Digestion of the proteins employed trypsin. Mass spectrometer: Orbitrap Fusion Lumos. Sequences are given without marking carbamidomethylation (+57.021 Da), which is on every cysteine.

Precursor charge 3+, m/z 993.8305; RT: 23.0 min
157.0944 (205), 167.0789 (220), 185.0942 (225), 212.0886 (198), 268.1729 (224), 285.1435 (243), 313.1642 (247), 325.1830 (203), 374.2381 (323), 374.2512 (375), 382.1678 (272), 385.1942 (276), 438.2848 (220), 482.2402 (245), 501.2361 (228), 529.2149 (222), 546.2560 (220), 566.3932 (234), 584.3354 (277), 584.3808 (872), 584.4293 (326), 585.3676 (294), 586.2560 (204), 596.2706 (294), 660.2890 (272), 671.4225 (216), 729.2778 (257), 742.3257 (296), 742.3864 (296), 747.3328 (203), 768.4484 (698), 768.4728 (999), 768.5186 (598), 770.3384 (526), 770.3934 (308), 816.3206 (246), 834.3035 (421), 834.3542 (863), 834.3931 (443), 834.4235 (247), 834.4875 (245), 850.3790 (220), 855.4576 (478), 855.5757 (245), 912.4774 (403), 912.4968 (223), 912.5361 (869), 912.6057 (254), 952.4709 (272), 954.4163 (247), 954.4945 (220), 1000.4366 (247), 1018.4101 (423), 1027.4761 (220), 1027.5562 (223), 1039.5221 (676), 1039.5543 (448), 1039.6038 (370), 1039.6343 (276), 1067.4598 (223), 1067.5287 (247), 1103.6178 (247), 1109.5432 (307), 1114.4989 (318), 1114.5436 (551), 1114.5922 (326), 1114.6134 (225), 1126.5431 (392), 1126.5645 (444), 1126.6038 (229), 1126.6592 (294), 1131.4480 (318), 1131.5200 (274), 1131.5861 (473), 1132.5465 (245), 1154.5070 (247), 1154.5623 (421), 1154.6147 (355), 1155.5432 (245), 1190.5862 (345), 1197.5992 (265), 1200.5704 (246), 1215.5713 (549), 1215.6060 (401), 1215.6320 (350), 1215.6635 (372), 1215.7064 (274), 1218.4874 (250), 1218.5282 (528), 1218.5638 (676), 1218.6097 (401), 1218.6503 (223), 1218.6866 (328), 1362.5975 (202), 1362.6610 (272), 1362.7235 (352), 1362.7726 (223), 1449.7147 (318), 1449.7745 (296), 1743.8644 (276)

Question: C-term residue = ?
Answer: K, lysine.

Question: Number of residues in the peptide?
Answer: Residues: 29.

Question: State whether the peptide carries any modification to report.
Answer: Yes, specifically oxidation on M2.

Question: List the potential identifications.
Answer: RM[+15.9949]QNNSSPSISPNTSFTSDGSPSPLGGIK
Confidence in the match: very high, 99%

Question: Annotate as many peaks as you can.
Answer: 374.2381 y4; 584.3808 y6 +PL; 671.4225 y7 +S; 768.4728 y8 +P; 912.4968 y10 +GS; 1027.5562 y11 +D; 1114.5922 y12 +S; 1215.6320 y13 +T; 1362.6610 y14 +F; 1449.7147 y15 +S; 546.2560 b4; 660.2890 b5 +N; 747.3328 b6 +S; 834.3542 b7 +S; 1018.4101 b9 +PS; 1131.5200 b10 +I; 1218.5638 b11 +S; 1197.5992 y13-H2O; 1743.8644 y18-H2O; 529.2149 b4-NH3; 816.3206 b7-H2O; 1000.4366 b9-H2O; 1067.5287 b10-CH4SO; 1114.4989 b10-NH3; 1154.5623 b11-CH4SO; 1200.5704 b11-H2O

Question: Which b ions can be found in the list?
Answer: b4, b5, b6, b7, b9, b10 and b11.